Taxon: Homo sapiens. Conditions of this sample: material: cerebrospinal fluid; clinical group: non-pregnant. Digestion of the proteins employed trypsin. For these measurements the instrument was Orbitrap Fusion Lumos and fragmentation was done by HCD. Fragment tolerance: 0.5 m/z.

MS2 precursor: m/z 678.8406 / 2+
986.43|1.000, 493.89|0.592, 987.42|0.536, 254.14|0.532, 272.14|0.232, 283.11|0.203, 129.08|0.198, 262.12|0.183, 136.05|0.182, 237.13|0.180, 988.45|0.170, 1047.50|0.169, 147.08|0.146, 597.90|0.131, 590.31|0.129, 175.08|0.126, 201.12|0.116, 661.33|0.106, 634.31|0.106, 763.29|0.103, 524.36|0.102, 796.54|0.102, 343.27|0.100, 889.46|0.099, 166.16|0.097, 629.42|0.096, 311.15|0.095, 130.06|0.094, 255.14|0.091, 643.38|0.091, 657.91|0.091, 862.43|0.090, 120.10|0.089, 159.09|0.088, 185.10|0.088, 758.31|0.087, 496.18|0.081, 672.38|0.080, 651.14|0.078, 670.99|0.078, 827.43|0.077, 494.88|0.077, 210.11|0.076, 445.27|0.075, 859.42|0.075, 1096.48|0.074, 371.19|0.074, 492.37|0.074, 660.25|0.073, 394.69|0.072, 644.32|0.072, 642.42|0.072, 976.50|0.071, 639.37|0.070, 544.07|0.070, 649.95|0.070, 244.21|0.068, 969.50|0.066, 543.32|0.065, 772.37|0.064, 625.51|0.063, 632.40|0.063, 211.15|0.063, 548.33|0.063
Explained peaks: 175.08: y1; 492.37: y4; 629.42: y5; 758.31: y6; 889.46: y7; 445.27: y7++; 986.43: y8; 493.89: y8++; 543.32: y9++; 643.38: y11++; 159.09: b2; 272.14: b3; 969.50: y8-NH3; 254.14: b3-H2O; 244.21: a3; 343.27: a4; 987.42: y8 iso1
First choice: ASLVPMEHCITR 0.99
Mods: none; Formula: C57H97N17O17S2; Theoretical neutral mass: 1355.6690 Da; Mass error: -1.7 ppm; Bond coverage: 9 of 11; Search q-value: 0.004; Source protein: SPARC-like protein 1 (SPARCL1, Q14515); Species: Homo sapiens; Order not fixed by the main ion series: C9-T11